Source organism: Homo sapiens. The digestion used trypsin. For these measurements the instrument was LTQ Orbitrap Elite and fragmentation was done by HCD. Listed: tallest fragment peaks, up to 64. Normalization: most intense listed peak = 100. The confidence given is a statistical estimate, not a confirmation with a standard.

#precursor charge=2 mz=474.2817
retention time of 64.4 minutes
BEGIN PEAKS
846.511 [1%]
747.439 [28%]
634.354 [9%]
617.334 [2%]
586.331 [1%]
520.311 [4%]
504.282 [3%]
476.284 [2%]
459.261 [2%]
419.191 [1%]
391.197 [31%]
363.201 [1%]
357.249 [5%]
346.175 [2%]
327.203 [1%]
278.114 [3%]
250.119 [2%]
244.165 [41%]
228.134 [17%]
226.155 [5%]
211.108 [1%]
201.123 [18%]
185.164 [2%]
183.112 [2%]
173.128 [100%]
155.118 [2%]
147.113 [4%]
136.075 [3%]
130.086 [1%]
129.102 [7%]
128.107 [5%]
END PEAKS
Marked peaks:
- y_1, 147.113
- y_2, 244.165
- y_3, 357.249
- y_4, 520.311
- y_5, 634.354
- y_6, 747.439
- y_7, 846.511
- b_2, 201.123
- y_1-H2O, 129.102
- y_1-NH3, 130.086
- y_2-H2O, 226.155
- y_5-NH3, 617.334
- b_2-H2O, 183.112
- a_2, 173.128
- internal-LN, 228.134
- internal-NY-CO, 250.119
- internal-NY, 278.114
- internal-VLN, 327.203
- internal-LNY, 391.197
- internal-LNYL, 504.282
- immonium Y, 136.075
Candidate: TVLNYLPK
P(correct): 99%
Other candidates: none in contention
Modified residues: none
Monoisotopic mass: 946.5488 Da
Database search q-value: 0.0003
Cleavage: one end was not made by the enzyme
Residues whose order the peaks leave open: none